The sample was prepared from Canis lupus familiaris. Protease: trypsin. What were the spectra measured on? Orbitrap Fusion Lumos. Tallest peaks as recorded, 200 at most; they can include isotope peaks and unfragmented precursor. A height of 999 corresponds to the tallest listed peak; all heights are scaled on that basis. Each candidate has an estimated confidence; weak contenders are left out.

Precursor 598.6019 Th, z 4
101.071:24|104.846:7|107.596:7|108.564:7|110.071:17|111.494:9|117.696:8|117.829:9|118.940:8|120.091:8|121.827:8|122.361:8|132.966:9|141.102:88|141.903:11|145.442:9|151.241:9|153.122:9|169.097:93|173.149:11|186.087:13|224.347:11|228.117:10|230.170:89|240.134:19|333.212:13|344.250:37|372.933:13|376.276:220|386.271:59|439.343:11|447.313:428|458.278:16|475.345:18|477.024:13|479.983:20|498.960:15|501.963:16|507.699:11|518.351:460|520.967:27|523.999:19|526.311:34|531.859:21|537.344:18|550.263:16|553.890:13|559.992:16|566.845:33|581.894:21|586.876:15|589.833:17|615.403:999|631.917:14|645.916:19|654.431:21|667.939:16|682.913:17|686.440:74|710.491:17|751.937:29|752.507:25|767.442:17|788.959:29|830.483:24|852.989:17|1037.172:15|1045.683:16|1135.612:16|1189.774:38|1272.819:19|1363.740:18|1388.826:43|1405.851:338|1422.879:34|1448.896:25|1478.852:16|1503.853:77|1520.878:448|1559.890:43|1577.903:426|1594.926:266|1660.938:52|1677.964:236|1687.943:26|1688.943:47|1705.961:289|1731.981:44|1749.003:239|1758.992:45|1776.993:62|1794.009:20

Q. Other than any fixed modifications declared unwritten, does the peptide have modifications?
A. Yes, as follows: a TMT 6/10/11-plex tag on the N-terminus and a TMT 6/10/11-plex tag on K18.

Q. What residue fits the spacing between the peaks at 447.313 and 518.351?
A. The two peaks differ by 71.038; this matches alanine (A), residue mass 71.037.

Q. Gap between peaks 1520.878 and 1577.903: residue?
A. Here the gap is 57.025, a match for glycine (G) with its residue mass of 57.021.

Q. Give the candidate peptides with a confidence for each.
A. (+229.16)-RPLRPQIVTDDGQAPAAK(+229.16) (confident, 99%)

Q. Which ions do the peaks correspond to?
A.
| m/z | ion |
|---|---|
| 376.28 | y1 |
| 447.31 | y2 |
| 518.35 | y3 |
| 615.40 | y4 |
| 686.44 | y5 |
| 386.27 | b1 |
| 752.51 | b4 |
| 1189.77 | b8 |
| 645.92 | b9++ |
| 1405.85 | b10 |
| 1520.88 | b11 |
| 1577.90 | b12 |
| 1705.96 | b13 |
| 1776.99 | b14 |
| 537.34 | b7-NH3++ |
| 586.88 | b8-NH3++ |
| 1272.82 | b9-H2O |
| 1388.83 | b10-NH3 |
| 1503.85 | b11-NH3 |
| 751.94 | b11-H2O++ |
| 1559.89 | b12-H2O |
| 1687.94 | b13-H2O |
| 1688.94 | b13-NH3 |
| 1758.99 | b14-H2O |
| 1677.96 | a13 |
| 1749.00 | a14 |
| 141.10 | AP-CO internal |
| 169.10 | AP internal |
| 186.09 | GQ internal |
| 240.13 | APA internal |
| 101.07 | immonium Q |
| 230.17 | intact tag |

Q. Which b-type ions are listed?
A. b1, b4, b8, b9, b10, b11, b12, b13 and b14.

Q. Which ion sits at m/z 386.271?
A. That peak, m/z 386.271, is b1: the first residue (R), charge 1+.

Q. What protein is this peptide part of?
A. Adipocyte plasma membrane-associated protein (APMAP, A0A8I3QPI6), residues 11 to 28.